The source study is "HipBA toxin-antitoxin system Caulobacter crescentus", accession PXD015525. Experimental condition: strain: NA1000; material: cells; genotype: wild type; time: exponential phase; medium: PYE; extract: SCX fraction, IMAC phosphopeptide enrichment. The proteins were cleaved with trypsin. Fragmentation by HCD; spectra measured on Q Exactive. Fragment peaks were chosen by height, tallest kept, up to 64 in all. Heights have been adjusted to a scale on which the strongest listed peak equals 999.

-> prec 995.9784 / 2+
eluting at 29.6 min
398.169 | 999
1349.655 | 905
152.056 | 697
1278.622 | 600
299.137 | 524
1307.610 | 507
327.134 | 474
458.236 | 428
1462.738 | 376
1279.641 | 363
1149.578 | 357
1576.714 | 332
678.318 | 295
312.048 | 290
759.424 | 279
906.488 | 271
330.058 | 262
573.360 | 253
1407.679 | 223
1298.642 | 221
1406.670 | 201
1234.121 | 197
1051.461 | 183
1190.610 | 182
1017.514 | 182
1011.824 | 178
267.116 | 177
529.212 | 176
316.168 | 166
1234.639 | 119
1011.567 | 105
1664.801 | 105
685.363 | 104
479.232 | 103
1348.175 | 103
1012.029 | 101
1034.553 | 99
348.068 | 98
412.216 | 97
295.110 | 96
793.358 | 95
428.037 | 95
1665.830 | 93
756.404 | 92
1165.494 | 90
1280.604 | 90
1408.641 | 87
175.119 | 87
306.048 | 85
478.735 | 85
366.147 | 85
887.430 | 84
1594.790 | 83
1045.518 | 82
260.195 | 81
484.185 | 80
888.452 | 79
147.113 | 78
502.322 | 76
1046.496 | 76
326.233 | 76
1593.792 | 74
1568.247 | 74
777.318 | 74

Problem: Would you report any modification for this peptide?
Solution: Modifications to report: none.

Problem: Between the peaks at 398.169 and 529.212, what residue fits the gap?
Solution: Taking the difference yields 131.043, in agreement with methionine (M), residue mass 131.040.

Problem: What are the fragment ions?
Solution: 398.17 [b3], 1349.66 [y12], 1278.62 [y11], 299.14 [a2], 327.13 [b2], 1462.74 [y13], 1149.58 [y10], 759.42 [y7], 906.49 [y8], 573.36 [y5], 1017.51 [y9-NH3], 529.21 [b4], 316.17 [internal AML], 1664.80 [y15], 479.23 [internal YAML], 1034.55 [y9], 366.15 [internal YAM], 1594.79 [y14 isotope], 260.20 [y2], 147.11 [y1], 502.32 [y4], 1593.79 [y14]

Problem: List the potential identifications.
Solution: YYAMLAEDQFGEAEILK
Est. probability: 0.99

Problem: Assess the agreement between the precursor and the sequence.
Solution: A theoretical m/z of 995.9770 puts the error at +1.4 ppm.

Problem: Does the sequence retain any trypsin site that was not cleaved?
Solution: No.

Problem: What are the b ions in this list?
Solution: b2, b3 and b4.